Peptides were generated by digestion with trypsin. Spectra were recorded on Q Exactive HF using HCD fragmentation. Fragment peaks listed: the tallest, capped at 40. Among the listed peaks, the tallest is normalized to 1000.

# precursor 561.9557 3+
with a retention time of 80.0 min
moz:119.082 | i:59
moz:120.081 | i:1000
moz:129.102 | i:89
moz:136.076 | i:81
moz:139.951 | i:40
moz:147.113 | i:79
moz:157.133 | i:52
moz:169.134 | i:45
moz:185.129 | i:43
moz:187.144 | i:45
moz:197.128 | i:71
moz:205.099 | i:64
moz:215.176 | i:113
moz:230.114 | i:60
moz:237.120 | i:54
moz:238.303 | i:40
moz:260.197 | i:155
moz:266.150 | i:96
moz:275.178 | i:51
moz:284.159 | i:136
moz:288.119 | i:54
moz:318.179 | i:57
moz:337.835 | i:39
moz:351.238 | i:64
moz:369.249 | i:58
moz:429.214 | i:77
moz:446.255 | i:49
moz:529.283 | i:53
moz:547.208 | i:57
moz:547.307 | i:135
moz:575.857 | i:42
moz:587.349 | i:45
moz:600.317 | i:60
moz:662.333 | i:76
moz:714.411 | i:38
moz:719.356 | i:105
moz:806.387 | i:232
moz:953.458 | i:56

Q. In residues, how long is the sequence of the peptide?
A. Residue count: 16.

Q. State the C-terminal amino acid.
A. K = lysine.

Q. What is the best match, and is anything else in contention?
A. TQGFLALFSGDTGEIK
Posterior probability: 99%

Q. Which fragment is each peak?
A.
imm(F)	120.081
y1-H2O	129.102
y1	147.113
internal LA-CO	157.133
internal LA	185.129
internal GF	205.099
b2	230.114
y2	260.197
internal TGE	288.119
internal GFL	318.179
y4	446.255
y5	547.307
b6-H2O	600.317
y6	662.333
y7	719.356
y8	806.387
y9	953.458